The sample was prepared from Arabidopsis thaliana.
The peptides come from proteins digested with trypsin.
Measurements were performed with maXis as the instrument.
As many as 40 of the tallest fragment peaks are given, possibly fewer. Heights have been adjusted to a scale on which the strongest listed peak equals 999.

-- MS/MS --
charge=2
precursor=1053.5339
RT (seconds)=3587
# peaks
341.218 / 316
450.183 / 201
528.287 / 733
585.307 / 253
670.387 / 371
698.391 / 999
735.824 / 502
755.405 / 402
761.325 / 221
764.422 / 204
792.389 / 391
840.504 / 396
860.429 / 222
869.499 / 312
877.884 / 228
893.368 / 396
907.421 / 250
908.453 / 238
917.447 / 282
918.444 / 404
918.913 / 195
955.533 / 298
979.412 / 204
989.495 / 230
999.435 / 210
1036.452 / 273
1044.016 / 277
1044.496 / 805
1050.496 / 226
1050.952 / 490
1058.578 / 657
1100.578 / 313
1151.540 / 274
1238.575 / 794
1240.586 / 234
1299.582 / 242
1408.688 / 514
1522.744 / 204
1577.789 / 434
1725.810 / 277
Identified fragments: b7 = 698.391; y11 = 1238.575; b5 = 528.287; y13 = 1408.688; b8 = 755.405; internal GLGI = 341.218; b11-H2O = 1100.578; b10 = 955.533; y8 = 917.447; y16 = 1725.810; y10 = 1151.540; b6 = 585.307; y7 = 860.429
Peptide matches:
1. (+26)-IGAIM(ox)GLGISYAGSQNDQIR (weak, 40%)
2. anything else (weak, 60%)
Observed mass: 2105.053 Da